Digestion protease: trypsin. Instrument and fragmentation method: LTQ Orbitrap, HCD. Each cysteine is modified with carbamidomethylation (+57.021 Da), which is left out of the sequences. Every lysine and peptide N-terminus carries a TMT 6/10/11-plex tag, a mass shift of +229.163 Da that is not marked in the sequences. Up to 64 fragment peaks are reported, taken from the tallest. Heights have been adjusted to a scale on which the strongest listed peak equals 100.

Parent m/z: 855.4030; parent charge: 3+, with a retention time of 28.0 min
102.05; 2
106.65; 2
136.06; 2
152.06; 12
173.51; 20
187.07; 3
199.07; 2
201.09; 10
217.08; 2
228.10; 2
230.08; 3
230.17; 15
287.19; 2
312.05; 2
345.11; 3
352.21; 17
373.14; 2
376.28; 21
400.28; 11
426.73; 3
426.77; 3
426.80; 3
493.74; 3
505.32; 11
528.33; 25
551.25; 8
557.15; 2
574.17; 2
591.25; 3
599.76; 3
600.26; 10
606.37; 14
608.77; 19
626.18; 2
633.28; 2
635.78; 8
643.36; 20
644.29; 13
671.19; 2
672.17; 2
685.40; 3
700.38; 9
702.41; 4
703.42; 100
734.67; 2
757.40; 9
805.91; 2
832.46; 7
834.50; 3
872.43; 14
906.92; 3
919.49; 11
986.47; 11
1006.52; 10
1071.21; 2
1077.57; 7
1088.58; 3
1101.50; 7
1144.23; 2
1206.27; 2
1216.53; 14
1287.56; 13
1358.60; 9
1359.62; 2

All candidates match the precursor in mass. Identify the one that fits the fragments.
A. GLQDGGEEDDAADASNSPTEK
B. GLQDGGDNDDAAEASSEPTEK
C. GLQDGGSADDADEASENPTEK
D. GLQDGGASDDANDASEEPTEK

Option B.

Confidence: 99%
Annotation: 102.05 -> Imm-E, 187.07 -> internal-DA, 199.07 -> internal-SE-H2O, 201.09 -> internal-AE, 217.08 -> internal-SE, 230.08 -> internal-DN, 230.17 -> tag ion, 287.19 -> b1, 345.11 -> internal-DND, 352.21 -> y4++, 373.14 -> internal-DDAA, 376.28 -> y1, 400.28 -> b2, 505.32 -> y2, 528.33 -> b3, 606.37 -> y3, 643.36 -> b4, 685.40 -> y4-H2O, 700.38 -> b5, 703.42 -> y4, 757.40 -> b6, 832.46 -> y5, 872.43 -> b7, 919.49 -> y6, 986.47 -> b8, 1006.52 -> y7, 1077.57 -> y8, 1101.50 -> b9, 1216.53 -> b10, 1287.56 -> b11, 1358.60 -> b12